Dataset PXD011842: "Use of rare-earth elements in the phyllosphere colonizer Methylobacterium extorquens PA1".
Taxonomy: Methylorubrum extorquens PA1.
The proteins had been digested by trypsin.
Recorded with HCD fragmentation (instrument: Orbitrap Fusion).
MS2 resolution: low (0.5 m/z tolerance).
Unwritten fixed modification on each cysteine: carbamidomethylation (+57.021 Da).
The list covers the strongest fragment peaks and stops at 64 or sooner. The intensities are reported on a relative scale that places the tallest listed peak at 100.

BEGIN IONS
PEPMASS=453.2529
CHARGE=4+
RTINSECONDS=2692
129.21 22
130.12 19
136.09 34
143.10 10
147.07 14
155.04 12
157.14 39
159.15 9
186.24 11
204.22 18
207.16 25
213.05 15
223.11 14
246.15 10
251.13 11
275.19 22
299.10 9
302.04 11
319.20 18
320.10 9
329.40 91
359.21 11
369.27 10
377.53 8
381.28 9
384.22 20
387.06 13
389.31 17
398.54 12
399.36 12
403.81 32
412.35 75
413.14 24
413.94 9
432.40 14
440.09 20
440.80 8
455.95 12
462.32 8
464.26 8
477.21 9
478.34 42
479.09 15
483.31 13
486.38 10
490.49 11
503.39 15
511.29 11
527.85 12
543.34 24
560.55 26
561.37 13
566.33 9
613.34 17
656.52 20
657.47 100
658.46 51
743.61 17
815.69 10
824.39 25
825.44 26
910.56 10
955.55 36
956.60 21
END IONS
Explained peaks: 657.47 y7, 329.40 y7++, 658.46 y7 13C, 478.34 b9++, 955.55 b9, 560.55 y6, 824.39 b8, 543.34 y6-NH3, 129.21 y1-H2O, 956.60 b9 13C, 503.39 y5, 147.07 y1, 399.36 y4-NH3, 527.85 b10++, 359.21 y3, 246.15 y2, 486.38 y5-NH3, 377.53 b7++, 462.32 b4-H2O
ID: KVHDSVSAMVVPGSGLVK 99%
Modifications: none | Molecular formula: C79H136N22O24S | Calculated mass: 1808.9819 Da | Error: +0.4 ppm | Matched intensity: 42% | Backbone bonds with an ion: 10 of 17 | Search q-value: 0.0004 | Protein: 3-isopropylmalate dehydratase large subunit (leuC, B7KRK4) | Protein positions: 368-385